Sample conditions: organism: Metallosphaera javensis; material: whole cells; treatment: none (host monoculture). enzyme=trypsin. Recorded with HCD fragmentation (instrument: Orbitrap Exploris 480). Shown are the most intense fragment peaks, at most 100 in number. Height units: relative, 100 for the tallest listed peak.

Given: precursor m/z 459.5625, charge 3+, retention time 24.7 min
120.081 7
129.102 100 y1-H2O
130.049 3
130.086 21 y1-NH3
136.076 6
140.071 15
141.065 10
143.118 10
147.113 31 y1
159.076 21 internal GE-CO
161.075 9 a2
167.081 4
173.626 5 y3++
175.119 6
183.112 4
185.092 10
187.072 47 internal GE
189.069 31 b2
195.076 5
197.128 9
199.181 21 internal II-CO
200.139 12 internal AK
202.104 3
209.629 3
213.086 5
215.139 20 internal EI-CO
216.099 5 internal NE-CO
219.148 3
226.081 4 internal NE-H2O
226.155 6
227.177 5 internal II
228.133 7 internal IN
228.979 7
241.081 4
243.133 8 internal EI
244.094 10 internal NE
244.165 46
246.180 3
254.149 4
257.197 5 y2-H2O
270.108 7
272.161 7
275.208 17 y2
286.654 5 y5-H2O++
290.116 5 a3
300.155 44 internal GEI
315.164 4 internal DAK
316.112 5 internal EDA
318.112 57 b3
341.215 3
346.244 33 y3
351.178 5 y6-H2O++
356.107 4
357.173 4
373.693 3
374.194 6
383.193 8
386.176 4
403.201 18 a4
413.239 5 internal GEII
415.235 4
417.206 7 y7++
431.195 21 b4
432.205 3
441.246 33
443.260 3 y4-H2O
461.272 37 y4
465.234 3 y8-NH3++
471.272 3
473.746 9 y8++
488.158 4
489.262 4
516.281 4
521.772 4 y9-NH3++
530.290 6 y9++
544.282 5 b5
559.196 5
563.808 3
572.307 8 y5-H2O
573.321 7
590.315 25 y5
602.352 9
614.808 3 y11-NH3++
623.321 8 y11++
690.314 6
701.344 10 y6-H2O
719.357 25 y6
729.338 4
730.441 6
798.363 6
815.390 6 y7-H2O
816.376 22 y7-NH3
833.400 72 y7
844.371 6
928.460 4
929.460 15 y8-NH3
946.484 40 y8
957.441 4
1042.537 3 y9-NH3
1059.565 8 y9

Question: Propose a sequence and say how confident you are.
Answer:
#1 MGEIINEEDAKK 99%